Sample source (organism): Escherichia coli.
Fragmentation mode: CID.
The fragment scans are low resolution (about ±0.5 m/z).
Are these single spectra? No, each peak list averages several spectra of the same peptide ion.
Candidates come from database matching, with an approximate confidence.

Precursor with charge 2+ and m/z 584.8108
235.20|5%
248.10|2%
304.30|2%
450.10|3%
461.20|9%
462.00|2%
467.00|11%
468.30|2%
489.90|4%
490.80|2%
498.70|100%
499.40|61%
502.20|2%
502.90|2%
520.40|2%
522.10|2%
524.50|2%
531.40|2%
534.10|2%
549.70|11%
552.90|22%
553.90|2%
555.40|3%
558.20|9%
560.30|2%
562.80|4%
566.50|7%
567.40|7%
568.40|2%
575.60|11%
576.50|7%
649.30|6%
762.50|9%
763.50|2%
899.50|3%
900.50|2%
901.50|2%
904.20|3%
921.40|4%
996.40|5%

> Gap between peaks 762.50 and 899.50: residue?
The gap equals 137.00 and corresponds to histidine (H), which has a residue mass of 137.06.

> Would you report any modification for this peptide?
Yes, the peptide is modified: oxidation on M6.

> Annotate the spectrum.
ion	m/z
y2	304.30
y8 2+	498.70
b5	520.40
prec-H2O 2+	575.60
y6	762.50
y6 iso1	763.50
y7	899.50
y8	996.40

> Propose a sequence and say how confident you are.
TAPHIM[Oxidation]VVER
Confidence in the match: almost certain, 99%

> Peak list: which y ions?
y2, y6, y7 and y8.

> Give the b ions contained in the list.
b5.